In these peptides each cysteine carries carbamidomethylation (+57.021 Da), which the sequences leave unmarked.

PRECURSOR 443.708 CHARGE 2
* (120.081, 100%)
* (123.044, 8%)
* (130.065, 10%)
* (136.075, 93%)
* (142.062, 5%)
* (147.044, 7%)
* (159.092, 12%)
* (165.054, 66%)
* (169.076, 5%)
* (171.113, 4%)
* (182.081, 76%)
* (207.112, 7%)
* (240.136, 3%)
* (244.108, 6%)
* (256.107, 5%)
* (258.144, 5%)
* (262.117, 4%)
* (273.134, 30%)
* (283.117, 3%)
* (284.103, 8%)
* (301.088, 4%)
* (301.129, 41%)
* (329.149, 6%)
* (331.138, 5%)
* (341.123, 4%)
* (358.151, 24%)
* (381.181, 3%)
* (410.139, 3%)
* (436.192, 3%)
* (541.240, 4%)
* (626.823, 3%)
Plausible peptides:
1. NWGLSFY | 0.90
Mods: none
Formula: C44H55N9O11
From protein: Alpha-1-acid glycoprotein 2 (ORM2, P19652)
Protein positions: 139-145
Species: Homo sapiens
Peak assignments:
- Imm-F, 120.08
- Imm-Y, 136.08
- Imm-W, 159.09
- internal GL, 171.11
- y1, 182.08
- internal GLS-18, 240.14
- internal WG, 244.11
- internal GLS, 258.14
- a2, 273.13
- b2-18, 283.12
- b2-17, 284.10
- b2, 301.13
- y2, 329.15
- b3-17, 341.12
- b3, 358.15
- b5-17, 541.24

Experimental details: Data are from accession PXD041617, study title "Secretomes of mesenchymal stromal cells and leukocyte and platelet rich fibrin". Species sampled: Homo sapiens. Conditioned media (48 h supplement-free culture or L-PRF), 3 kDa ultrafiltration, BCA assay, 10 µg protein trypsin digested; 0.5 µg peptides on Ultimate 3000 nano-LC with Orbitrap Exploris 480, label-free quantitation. Sample conditions: material: L-PRF conditioned medium; extract: conditioned medium, 3 kDa ultrafiltration. Proteins were cut into peptides with trypsin. Fragmentation by HCD.